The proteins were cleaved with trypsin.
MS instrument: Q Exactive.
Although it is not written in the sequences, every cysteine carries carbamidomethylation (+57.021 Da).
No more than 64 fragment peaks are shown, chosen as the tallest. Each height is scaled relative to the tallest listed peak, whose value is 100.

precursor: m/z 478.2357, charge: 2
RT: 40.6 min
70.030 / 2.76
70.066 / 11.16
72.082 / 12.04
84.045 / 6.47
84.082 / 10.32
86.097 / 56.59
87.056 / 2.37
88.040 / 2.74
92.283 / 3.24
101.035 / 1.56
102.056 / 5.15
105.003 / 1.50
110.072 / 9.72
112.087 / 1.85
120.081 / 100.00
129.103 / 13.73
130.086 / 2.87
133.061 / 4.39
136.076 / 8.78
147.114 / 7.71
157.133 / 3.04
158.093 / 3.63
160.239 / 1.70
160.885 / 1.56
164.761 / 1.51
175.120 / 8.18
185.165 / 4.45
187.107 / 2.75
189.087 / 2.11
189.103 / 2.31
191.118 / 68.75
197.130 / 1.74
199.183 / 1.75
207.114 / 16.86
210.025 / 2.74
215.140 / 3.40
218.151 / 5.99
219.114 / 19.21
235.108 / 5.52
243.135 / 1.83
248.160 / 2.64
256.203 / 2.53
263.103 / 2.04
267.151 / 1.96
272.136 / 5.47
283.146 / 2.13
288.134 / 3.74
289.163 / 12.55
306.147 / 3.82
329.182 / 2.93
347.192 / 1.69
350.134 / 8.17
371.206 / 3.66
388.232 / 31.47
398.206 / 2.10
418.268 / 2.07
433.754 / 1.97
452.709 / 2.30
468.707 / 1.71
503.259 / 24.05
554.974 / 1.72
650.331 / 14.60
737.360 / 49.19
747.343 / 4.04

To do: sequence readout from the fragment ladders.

Given a precursor m/z of 478.2357 and a charge of 2+, the neutral mass equals 954.457 Da.

For the y series, read from the C-terminus and start from water plus a proton (19.018):
y1 175.120: +156.102 = R
y 289.163: +114.043 = perhaps N, or G + G
y 388.232: +99.069 = V
y 503.259: +115.027 = D
y 650.331: +147.072 = F
y 737.360: +87.029 = S
Final y -> MH+: 218.10 = a mass that would fit A + F

b series, read from the N-terminus, starting from a proton (1.007):
b2 219.114: +218.107 = a mass that would fit A + F
b3 306.147: +87.033 = S

Result: {218.107}SFDV{114.043}R, incomplete where a mass is shown.

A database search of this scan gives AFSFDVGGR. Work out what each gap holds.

AF accounts for the 218.107 gap (calc. 218.106).
GG accounts for the 114.043 gap (calc. 114.043).
Its calculated mass is 954.456 Da, and the precursor gives 954.457.

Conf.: 99%
Fragment annotation: y1 = 175.120 | y3 = 289.163 | y4 = 388.232 | y5 = 503.259 | y6 = 650.331 | y7 = 737.360 | b2 = 219.114 | b3 = 306.147 | y1-17 = 158.093 | y3-17 = 272.136 | y4-17 = 371.206 | b3-18 = 288.134 | a2 = 191.118 | internal FS-28 = 207.114 | internal FS = 235.108 | internal FD = 263.103 | internal SFD = 350.134 | imm. V = 72.082 | imm. D = 88.040 | imm. R-17 = 112.087 | imm. F = 120.081